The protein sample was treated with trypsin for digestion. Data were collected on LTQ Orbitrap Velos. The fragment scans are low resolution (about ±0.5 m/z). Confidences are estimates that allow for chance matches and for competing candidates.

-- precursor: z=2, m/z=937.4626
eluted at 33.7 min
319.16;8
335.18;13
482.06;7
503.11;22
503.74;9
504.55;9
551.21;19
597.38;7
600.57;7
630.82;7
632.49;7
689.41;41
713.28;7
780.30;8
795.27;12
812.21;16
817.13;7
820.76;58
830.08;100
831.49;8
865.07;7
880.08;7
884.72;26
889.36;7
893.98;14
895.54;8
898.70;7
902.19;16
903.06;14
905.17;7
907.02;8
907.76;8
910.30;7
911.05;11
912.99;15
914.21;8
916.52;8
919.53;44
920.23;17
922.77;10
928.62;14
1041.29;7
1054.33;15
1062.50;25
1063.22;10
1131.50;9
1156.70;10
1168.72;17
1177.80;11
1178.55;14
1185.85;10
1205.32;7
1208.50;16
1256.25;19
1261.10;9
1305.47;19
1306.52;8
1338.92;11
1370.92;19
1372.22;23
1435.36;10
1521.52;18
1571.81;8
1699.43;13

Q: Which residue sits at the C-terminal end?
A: Arginine (R).

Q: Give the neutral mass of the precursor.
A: That works out to 1872.911 Da: (m/z − 1.00728) × 2.

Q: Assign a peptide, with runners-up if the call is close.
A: SKHSEQDELMADISKR
Chance of being right: 99%
Also possible: none

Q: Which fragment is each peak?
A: b3-H2O = 335.18 | y4 = 503.11 | b5-H2O = 551.21 | y6 = 689.41 | b7-NH3 = 795.27 | b7 = 812.21 | y14-H2O(2+) = 820.76 | y14(2+) = 830.08 | y15(2+) = 893.98 | precursor-H2O(2+) = 928.62 | b9 = 1054.33 | y9 = 1062.50 | b11 = 1256.25 | y11 = 1305.47 | y11 M+1 = 1306.52 | y13 = 1521.52 | b15 = 1699.43